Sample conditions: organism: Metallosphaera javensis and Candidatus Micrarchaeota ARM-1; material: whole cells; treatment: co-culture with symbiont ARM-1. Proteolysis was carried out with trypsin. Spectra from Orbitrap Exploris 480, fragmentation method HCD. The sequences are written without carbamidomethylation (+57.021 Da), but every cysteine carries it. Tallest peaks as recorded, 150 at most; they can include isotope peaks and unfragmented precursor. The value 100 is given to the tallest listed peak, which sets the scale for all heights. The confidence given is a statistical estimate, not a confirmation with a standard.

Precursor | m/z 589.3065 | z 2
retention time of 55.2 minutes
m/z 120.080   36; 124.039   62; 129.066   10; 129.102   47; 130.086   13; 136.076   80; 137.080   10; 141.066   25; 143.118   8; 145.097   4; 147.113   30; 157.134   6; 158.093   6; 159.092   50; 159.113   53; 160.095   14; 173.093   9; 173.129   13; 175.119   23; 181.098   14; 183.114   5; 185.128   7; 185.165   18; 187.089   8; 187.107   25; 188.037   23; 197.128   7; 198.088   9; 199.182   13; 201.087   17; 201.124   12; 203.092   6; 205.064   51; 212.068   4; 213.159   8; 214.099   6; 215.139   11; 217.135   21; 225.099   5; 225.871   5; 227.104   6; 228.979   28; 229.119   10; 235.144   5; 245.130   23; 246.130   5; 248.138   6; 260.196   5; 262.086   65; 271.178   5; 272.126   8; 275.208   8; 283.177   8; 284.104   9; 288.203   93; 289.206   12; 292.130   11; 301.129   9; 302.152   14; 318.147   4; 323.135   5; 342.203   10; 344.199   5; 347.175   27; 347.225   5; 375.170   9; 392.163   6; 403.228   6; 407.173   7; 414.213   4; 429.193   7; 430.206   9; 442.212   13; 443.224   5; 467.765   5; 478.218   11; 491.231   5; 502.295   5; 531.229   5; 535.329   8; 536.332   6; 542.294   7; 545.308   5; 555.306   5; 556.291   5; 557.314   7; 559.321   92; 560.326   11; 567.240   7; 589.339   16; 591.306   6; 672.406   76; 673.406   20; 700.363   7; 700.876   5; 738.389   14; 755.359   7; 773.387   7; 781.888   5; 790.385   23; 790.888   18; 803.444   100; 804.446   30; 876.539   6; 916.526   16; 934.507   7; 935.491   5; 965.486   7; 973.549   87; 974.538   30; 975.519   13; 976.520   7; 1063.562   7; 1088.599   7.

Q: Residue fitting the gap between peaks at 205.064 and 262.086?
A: Difference 57.022, in line with glycine (G) (residue mass 57.021).

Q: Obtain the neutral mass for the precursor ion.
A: 1176.598 Da, calculated as (m/z − 1.00728) × 2.

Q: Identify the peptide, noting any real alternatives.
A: GM(+15.99)GLMIGVDLR
Confidence in the match: firm

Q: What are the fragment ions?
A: {"175.119": "y1", "288.203": "y2", "403.228": "y3", "502.295": "y4", "559.321": "y5", "672.406": "y6", "803.444": "y7", "916.526": "y8", "973.549": "y9", "205.064": "b2", "262.086": "b3", "375.170": "b4", "158.093": "y1-NH3", "271.178": "y2-NH3", "542.294": "y5-NH3", "141.066": "b2-CH4SO", "198.088": "b3-CH4SO", "442.212": "b5-CH4SO", "347.175": "a4", "272.126": "internal GVD", "302.152": "internal GLM", "318.147": "internal M(+15.99)GL", "289.206": "y2 iso1", "560.326": "y5 iso1", "673.406": "y6 iso1", "804.446": "y7 iso1"}

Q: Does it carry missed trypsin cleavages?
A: No site was missed.

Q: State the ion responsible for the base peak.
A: At m/z 803.444 the ion is y7, which denotes the last 7 residues (MIGVDLR), charge 1+.

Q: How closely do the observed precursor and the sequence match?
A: Error -0.9 ppm vs. calculated m/z 589.3070.

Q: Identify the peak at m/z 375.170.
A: m/z 375.170 = b4; the first 4 residues (GMGL), charge 1+.